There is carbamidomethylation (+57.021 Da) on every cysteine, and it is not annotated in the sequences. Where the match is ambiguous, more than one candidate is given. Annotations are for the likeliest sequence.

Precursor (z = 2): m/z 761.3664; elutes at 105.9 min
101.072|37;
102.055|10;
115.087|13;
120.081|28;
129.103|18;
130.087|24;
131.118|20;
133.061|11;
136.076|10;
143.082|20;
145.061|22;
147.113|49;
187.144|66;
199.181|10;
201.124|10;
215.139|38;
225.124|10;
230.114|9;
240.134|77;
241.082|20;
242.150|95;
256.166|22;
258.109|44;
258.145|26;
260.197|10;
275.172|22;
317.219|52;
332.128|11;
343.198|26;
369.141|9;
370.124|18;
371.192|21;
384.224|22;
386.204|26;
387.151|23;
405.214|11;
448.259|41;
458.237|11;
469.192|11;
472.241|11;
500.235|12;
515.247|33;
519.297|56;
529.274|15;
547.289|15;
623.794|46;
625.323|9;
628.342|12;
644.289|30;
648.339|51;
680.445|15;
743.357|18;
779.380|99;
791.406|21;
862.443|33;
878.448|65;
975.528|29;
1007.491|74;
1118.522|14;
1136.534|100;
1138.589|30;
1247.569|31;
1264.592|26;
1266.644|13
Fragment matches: 147.113 y1 | 260.197 y2 | 317.219 y3 | 448.259 y4 | 519.297 y5 | 648.339 y6 | 779.380 y7 | 878.448 y8 | 1007.491 y9 | 1136.534 y10 | 1264.592 y11 | 145.061 b1 | 258.145 b2 | 386.204 b3 | 515.247 b4 | 644.289 b5 | 743.357 b6 | 129.103 y1-H2O | 130.087 y1-NH3 | 1118.522 y10-H2O | 1247.569 y11-NH3 | 623.794 y11-H2O++ | 240.134 b2-H2O | 230.114 internal QE-CO | 242.150 internal LQ | 258.109 internal QE | 332.128 internal MEA | 369.141 internal QEE-H2O | 371.192 internal LQE | 387.151 internal QEE | 500.235 internal LQEE | 101.072 Imm-Q | 102.055 Imm-E
Match: [Carbamyl]-TLQEEVMEAMGIK, probability 99%
Elemental formula: C63H108N16O23S2
Cleavages seen: 12 of 12
Protein: Large ribosomal subunit protein uL24m (MRPL24, Q96A35)
Position in protein: 193-205

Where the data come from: The biological material was derived from Homo sapiens. Recorded for this sample: material: bladder tissue; method: LC-MS/MS, Q Exactive HF. Enzyme: trypsin. Fragmentation method: HCD.